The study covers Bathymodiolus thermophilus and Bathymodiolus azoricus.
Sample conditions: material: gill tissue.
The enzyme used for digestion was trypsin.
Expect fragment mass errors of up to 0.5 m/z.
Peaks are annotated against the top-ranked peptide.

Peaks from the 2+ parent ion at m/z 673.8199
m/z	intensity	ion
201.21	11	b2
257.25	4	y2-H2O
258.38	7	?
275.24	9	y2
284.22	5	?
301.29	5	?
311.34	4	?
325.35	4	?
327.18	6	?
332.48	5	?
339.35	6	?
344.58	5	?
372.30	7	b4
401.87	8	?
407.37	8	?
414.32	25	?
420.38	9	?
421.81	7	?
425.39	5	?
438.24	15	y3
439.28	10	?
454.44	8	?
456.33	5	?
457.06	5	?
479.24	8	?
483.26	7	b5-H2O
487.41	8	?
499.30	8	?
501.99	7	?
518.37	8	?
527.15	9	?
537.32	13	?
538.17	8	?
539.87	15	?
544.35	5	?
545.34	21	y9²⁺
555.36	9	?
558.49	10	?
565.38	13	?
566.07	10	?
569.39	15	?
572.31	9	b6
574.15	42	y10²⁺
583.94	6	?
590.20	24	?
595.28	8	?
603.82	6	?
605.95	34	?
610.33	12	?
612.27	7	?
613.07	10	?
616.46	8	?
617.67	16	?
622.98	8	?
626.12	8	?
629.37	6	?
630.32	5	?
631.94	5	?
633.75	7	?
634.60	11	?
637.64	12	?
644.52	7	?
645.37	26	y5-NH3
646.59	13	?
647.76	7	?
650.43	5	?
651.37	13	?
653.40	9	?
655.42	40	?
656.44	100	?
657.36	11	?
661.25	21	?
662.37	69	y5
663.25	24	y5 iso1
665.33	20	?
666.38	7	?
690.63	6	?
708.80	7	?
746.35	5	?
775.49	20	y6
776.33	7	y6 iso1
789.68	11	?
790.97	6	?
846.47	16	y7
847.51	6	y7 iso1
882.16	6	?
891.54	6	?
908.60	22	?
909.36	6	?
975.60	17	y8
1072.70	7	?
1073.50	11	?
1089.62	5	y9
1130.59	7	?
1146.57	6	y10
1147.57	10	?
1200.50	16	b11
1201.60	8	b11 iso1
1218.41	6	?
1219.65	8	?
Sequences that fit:
#1 AEGNEAISHYQK: high
PTMs: none; Molecular formula: C57H87N17O21; Precursor mass error: -0.7 ppm; Intensity explained: 29%; Stretches of unproven order: A1-E2, S8-H9